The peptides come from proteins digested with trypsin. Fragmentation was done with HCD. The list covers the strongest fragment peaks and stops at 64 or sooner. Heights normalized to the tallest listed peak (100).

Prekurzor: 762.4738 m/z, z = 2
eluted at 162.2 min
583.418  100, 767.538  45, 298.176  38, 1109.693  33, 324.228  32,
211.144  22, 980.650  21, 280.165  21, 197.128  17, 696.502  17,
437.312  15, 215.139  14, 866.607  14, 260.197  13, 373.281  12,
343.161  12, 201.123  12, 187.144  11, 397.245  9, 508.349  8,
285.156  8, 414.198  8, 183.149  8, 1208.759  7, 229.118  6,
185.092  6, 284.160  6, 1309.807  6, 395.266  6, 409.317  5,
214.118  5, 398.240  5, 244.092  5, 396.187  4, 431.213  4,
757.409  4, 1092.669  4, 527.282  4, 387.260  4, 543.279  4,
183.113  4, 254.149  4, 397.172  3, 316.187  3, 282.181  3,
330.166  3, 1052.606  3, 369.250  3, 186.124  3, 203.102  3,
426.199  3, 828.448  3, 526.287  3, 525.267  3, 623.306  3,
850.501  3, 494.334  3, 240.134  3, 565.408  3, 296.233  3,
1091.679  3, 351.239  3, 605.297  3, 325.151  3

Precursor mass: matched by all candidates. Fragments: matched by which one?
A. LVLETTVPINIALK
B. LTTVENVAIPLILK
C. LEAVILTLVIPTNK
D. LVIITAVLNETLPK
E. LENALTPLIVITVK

Choose B, LTTVENVAIPLILK. Matched b and y ions per candidate: 1 for A, 14 for B, 0 for C, 0 for D and 0 for E.

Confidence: high, 99%
Assigned peaks: 583.418 [y5], 767.538 [y7], 298.176 [b3-H2O], 1109.693 [y10], 324.228 [internal IPL], 211.144 [internal IP], 980.650 [y9], 197.128 [b2-H2O], 696.502 [y6], 437.312 [internal IPLI], 215.139 [b2], 866.607 [y8], 260.197 [y2], 373.281 [y3], 343.161 [internal VEN], 201.123 [internal TV], 187.144 [a2], 397.245 [b4-H2O], 285.156 [internal NVA], 414.198 [internal ENVA], 183.149 [internal IP-CO], 1208.759 [y11], 229.118 [internal VE], 185.092 [internal TT-H2O], 1309.807 [y12], 395.266 [internal AIPL], 214.118 [internal NV], 398.240 [internal NVAI], 244.092 [internal EN], 431.213 [internal TTVE], 757.409 [b7], 1092.669 [y10-NH3], 183.113 [internal TV-H2O], 316.187 [b3], 282.181 [internal AIP], 330.166 [internal TVE], 186.124 [internal NV-CO], 203.102 [internal TT], 828.448 [b8], 526.287 [b5-H2O], 1091.679 [y10-H2O], 325.151 [internal VEN-H2O]